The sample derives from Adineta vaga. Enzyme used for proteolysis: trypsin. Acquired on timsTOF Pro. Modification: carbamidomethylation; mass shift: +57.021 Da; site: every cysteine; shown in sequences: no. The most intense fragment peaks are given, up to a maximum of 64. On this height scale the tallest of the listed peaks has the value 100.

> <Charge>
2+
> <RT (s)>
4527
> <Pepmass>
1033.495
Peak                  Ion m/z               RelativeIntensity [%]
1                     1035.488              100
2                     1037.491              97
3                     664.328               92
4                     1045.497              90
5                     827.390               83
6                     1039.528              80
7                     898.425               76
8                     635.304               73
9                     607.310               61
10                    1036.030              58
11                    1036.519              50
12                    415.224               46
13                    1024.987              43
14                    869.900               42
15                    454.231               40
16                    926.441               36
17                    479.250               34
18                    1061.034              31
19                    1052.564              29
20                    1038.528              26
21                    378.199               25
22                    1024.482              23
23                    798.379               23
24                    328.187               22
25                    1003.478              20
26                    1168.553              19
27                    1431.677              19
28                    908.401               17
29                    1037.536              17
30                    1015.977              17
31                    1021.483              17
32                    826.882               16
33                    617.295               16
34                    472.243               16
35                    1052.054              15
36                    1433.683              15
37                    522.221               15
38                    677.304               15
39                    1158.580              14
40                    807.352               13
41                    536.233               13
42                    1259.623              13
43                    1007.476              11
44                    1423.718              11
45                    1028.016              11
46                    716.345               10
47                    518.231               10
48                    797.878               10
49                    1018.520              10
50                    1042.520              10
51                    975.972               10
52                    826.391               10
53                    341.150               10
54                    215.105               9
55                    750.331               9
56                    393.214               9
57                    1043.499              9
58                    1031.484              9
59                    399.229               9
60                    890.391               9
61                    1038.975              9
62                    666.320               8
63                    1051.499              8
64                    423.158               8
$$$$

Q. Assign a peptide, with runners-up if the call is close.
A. DVLSGYN(+0.98)GTIFAYGQTSSGK
Assignment confidence: almost certain

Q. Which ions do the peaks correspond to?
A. 378.199 y4 | 479.250 y5 | 607.310 y6 | 664.328 y7 | 827.390 y8 | 898.425 y9 | 1045.497 y10 | 1158.580 y11 | 1259.623 y12 | 1431.677 y14 | 716.345 y14 2+ | 797.878 y15 2+ | 826.391 y16 2+ | 869.900 y17 2+ | 926.441 y18 2+ | 975.972 y19 2+ | 215.105 b2 | 328.187 b3 | 415.224 b4 | 472.243 b5 | 635.304 b6 | 750.331 b7 | 807.352 b8 | 908.401 b9 | 1021.483 b10 | 1168.553 b11 | 454.231 b5-H2O | 617.295 b6-H2O | 890.391 b9-H2O | 1003.478 b10-H2O | 1024.482 precursor-H2O 2+ | 1024.987 precursor-NH3 2+

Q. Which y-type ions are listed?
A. y4, y5, y6, y7, y8, y9, y10, y11, y12, y14, y15, y16, y17, y18 and y19.

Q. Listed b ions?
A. b2, b3, b4, b5, b6, b7, b8, b9, b10 and b11.

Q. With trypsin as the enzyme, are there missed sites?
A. There are none.